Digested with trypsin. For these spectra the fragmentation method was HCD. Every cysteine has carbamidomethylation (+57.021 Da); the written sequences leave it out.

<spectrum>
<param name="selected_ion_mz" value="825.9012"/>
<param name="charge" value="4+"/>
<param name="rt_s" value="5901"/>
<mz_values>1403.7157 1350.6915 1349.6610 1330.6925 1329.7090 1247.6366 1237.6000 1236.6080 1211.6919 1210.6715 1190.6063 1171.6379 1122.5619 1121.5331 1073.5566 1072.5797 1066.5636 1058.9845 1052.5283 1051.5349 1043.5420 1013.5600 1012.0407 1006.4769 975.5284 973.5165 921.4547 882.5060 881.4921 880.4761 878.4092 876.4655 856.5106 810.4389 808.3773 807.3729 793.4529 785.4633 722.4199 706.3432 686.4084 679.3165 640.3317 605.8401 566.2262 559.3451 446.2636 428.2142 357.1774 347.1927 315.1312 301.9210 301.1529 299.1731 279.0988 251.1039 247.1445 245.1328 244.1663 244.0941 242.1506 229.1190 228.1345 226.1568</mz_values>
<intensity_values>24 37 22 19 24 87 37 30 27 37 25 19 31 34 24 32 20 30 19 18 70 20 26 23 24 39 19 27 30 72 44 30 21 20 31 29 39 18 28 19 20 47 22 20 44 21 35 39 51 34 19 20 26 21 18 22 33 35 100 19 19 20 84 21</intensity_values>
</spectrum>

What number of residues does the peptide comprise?
Residue count: 31.

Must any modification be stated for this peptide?
Yes, this peptide carries oxidation on M3.

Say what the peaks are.
347.1927 = y3; 446.2636 = y4; 559.3451 = y5; 722.4199 = y6; 793.4529 = y7; 880.4761 = y8; 1043.5420 = y9; 1190.6063 = y10; 1247.6366 = y11; 1403.7157 = y13; 566.2262 = b5; 679.3165 = b6; 807.3729 = b7; 878.4092 = b8; 1006.4769 = b10; 244.0941 = int GAD; 299.1731 = int IGQ; 315.1312 = int AGAD; 357.1774 = int GADI

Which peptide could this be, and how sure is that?
AFM[Oxidation]EALQAGADISMIGQFGVGFYSAYLVAEK (high, 99%)

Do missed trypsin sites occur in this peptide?
There are none.